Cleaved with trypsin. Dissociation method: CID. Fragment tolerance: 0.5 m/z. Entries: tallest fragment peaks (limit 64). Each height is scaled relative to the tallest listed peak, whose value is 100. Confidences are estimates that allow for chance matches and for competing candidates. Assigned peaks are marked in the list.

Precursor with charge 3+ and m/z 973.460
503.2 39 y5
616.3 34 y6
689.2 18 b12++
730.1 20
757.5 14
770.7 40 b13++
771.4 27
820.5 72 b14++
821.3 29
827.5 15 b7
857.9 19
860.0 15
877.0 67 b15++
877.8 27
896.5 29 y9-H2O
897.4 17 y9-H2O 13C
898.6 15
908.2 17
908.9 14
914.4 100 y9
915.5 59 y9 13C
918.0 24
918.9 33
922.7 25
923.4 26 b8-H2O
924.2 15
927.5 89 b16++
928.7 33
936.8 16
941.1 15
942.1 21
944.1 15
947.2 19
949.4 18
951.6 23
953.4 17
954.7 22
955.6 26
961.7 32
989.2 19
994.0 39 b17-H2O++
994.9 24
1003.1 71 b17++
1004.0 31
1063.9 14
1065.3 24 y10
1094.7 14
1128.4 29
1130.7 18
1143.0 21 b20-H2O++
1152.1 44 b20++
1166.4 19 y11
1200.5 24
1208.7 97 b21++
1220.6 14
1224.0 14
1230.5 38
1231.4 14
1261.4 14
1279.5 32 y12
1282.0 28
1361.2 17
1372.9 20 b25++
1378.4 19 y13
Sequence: AGHPFMWNEHLGYVLTC(+47.98)PSNLGTGLR
Conf.: tentative